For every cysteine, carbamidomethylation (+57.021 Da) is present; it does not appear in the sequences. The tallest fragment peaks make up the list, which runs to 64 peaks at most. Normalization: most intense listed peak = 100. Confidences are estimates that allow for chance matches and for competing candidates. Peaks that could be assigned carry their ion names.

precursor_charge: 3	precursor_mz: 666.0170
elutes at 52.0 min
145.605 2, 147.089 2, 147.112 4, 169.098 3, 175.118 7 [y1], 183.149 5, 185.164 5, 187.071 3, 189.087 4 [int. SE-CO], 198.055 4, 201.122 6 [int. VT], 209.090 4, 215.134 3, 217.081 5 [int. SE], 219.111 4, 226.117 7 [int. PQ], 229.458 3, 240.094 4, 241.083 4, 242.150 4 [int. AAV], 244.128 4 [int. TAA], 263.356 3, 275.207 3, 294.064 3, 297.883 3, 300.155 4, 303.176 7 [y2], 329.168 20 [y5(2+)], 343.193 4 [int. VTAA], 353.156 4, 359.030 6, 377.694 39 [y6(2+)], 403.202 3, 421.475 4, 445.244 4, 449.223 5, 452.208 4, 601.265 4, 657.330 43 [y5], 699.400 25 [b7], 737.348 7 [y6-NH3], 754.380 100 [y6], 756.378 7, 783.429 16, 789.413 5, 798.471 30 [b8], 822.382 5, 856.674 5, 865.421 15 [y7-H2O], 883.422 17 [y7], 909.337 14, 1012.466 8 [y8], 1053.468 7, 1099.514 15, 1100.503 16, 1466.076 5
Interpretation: VKEVTAAVVSEEPPQEQR (confidence 0.99)
Error: +0.9 ppm
Backbone bonds with an ion: 8 of 17
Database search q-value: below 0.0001
Protein match: Uncharacterized protein (MEDL_24753, A0A8S3RQ78)
Location: 258-275
Stretches of unproven order: V1-A7, V9-S10, P14-E16

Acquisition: The sample was sourced from Mytilus edulis. Sample details: material: digestive gland mitochondria; extract: phosphoprotein enrichment; treatment: normoxic control. The enzyme used for digestion was trypsin. MS instrument: Q Exactive.